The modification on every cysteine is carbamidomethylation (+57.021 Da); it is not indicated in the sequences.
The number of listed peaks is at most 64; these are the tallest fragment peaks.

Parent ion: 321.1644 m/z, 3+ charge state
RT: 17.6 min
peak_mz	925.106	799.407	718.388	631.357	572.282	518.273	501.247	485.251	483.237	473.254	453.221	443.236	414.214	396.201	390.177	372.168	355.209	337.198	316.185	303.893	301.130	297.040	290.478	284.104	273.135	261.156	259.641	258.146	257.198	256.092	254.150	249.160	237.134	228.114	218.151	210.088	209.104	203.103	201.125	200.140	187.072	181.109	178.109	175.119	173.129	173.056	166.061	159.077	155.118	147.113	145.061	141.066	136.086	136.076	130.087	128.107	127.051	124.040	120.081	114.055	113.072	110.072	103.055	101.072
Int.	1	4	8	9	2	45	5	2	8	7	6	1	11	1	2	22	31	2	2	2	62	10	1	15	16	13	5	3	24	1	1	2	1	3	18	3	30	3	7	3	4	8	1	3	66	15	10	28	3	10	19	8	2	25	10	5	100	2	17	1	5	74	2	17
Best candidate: GDASIYHAK
Chance of being right: 99%
Modified residues: none
Molecular formula: C42H64N12O14
Intensity explained: 39%
Bonds covered: 7 of 8
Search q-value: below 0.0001
Source protein: PTS fructose transporter subunit IIC (fruA, A0A0B7GV04)
Neutral mass: 960.471 Da
Marked peaks: imm H 110.072; y1-NH3 130.087; imm Y 136.076; a2 145.061; y1 147.113; b2 173.056; y3++ 178.109; y2-H2O 200.140; y2-NH3 201.125; y2 218.151; y4++ 259.641; y5++ 316.185; y3-H2O 337.198; y3 355.209; internal YHA 372.168; internal IYH 414.214; internal IYHA 485.251; y4-NH3 501.247; y4 518.273; y5 631.357; y6 718.388

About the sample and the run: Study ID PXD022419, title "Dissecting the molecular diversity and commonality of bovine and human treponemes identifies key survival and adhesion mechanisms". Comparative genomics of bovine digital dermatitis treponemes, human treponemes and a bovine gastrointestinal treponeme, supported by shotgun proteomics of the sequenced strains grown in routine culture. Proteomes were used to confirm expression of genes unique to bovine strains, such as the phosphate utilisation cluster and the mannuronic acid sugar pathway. Sample conditions: material: cell pellet. The protease here was trypsin. Data acquired on Q Exactive.